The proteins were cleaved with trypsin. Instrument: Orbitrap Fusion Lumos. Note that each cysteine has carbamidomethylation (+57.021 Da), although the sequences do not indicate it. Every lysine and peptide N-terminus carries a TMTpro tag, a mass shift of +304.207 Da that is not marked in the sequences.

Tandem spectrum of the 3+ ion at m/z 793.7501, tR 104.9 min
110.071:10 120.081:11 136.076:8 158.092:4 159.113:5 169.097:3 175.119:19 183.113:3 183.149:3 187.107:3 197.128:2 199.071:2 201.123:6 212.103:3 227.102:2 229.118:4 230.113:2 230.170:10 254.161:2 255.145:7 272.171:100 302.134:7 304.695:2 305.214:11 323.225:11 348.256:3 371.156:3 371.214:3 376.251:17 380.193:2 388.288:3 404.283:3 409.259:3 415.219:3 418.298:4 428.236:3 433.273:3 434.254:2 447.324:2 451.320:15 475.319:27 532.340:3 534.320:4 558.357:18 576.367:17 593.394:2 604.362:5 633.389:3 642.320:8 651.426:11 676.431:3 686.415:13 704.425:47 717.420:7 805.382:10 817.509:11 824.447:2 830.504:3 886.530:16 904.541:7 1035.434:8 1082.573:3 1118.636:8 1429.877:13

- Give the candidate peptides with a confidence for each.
  AVTQISVDLIDDYPASDPR (0.99)

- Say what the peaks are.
  Y immonium (136.076); y1-NH3 (158.092); internal-SV-CO (159.113); internal-PA (169.097); y1 (175.119); internal-VT-H2O (183.113); internal-SV (187.107); internal-VT (201.123); internal-TQ-H2O (212.103); internal-DL (229.118); internal-TQ (230.113); y2-H2O (254.161); y2-NH3 (255.145); y2 (272.171); internal-SVD (302.134); tag ion (305.214); a1 (348.256); internal-PASD (371.156); b1 (376.251); internal-ISVD (415.219); a2 (447.324); b2 (475.319); b3-H2O (558.357); b3 (576.367); y6 (642.320); a4 (676.431); b4-H2O (686.415); b4 (704.425); y7 (805.382); b5 (817.509); b6-H2O (886.530); b6 (904.541); y9 (1035.434); b8 (1118.636)

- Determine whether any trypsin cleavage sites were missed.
  No site was missed.

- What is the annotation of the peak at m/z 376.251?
  The peak at m/z 376.251 is the ion b1, which here means the first residue (A), charge 1+.

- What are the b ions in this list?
  b1, b2, b3, b4, b5, b6 and b8.

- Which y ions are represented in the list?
  y1, y2, y6, y7 and y9.